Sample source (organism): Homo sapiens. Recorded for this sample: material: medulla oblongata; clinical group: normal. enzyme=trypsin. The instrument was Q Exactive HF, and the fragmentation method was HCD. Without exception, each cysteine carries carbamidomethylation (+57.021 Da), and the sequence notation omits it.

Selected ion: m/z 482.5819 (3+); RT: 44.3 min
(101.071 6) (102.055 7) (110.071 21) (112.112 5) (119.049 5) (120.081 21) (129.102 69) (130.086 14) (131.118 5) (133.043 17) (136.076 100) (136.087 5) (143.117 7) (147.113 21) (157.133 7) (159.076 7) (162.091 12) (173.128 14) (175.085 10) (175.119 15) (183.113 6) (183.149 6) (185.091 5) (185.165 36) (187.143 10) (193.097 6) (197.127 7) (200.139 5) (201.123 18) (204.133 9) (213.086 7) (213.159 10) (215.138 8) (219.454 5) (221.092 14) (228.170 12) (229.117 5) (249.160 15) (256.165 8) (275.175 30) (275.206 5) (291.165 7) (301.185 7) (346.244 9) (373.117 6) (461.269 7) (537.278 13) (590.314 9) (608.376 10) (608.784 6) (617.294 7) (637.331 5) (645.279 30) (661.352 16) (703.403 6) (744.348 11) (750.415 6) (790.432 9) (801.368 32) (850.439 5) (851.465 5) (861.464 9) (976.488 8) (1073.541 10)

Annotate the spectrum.
- y1 +K, 147.113
- y2 +K, 275.206
- y3 +A, 346.244
- y4 +D, 461.269
- y5 +E, 590.314
- y6 +L, 703.403
- y7 +S, 790.432
- y8 +A, 861.464
- y9 +D, 976.488
- y10 +P, 1073.541
- y10++, 537.278
- y11++ +C, 617.294
- b2 +VI, 213.159
- y1-H2O, 129.102
- y1-NH3, 130.086
- y11-NH3++, 608.784
- a2, 185.165
- internal-CPD, 373.117
- imm(E), 102.055
- imm(C(cam)), 133.043

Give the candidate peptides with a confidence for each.
- VICPDASLEDAKK: confident, 99%

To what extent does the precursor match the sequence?
The calculated m/z equals 482.5817; accordingly, the error equals +0.5 ppm.

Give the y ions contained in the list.
y1, y2, y3, y4, y5, y6, y7, y8, y9, y10 and y11.